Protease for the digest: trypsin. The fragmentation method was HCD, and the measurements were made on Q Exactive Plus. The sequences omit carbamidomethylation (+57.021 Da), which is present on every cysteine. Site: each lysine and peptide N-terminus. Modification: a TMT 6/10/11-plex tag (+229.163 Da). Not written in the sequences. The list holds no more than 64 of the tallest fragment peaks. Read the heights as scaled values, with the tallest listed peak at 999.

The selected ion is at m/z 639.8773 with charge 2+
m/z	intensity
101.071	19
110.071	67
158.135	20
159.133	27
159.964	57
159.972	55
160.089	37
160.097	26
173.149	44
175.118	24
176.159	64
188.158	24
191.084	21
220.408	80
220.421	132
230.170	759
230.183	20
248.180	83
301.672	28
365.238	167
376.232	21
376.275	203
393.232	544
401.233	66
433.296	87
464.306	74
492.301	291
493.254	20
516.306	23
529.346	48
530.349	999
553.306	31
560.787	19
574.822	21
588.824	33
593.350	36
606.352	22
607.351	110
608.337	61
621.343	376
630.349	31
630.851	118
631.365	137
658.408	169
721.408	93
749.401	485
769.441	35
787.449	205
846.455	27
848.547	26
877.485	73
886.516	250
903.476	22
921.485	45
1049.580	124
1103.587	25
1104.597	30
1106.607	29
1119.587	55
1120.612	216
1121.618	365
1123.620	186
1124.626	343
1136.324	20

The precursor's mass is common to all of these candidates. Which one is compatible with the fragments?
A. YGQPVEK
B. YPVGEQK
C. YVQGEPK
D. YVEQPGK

Option D, YVEQPGK. Counting the matched b and y ions gives 4 for A, 4 for B, 6 for C and 12 for D.

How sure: 0.99
Peak labels: 101.071: Q immonium | 230.170: intact tag | 365.238: a1 | 376.275: y1 | 393.232: b1 | 433.296: y2 | 464.306: a2 | 492.301: b2 | 530.349: y3 | 593.350: a3 | 621.343: b3 | 631.365: precursor-NH3²⁺ | 658.408: y4 | 721.408: a4 | 749.401: b4 | 769.441: y5-H2O | 787.449: y5 | 846.455: b5 | 886.516: y6 | 903.476: b6